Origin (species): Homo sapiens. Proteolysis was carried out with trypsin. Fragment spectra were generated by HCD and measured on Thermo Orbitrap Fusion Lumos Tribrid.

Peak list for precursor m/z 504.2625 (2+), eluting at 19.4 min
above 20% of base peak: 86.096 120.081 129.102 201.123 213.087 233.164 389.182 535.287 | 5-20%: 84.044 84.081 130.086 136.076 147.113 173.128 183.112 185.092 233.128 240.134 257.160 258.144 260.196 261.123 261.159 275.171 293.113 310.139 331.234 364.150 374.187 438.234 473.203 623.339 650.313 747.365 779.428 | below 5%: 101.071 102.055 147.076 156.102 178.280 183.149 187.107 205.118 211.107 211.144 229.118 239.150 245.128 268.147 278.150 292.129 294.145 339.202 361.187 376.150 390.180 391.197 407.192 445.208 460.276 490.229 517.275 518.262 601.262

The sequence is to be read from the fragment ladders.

The neutral mass is 1006.510 Da for the 2+ precursor at m/z 504.2625.

Stepping through the y ions from the C-terminus, beginning from water plus a proton (19.018):
y1 147.113: +128.095 = K
y2 275.171: +128.058 = Q
y3 438.234: +163.063 = Y
y4 535.287: +97.053 = P
y5 650.313: +115.026 = D
y6 747.365: +97.052 = P
Step from the final y ion to the whole peptide (MH+): 260.15 = a gap, perhaps F + L/I

Sequence with mass gaps: <260.15>PDPYQK.

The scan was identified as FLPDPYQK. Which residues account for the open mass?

260.15 = FL (calculated 260.152)
The peptide's calculated mass is 1006.512 Da.

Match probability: 0.99
Identified fragments:
147.113: y1
275.171: y2
438.234: y3
535.287: y4
268.147: y4 2+
650.313: y5
747.365: y6
374.187: y6 2+
261.159: b2
129.102: y1-H2O
130.086: y1-NH3
257.160: y2-H2O
258.144: y2-NH3
517.275: y4-H2O
518.262: y4-NH3
233.164: a2
183.149: internal LP-CO
185.092: internal PD-CO
211.144: internal LP
213.087: internal PD
233.128: internal PY-CO
261.123: internal PY
292.129: internal YQ
310.139: internal PDP
376.150: internal DPY
389.182: internal PYQ
473.203: internal PDPY
601.262: internal PDPYQ
84.044: Imm-Q-NH3
84.081: Imm-K-NH3
86.096: Imm-L/I
101.071: Imm-Q
120.081: Imm-F
136.076: Imm-Y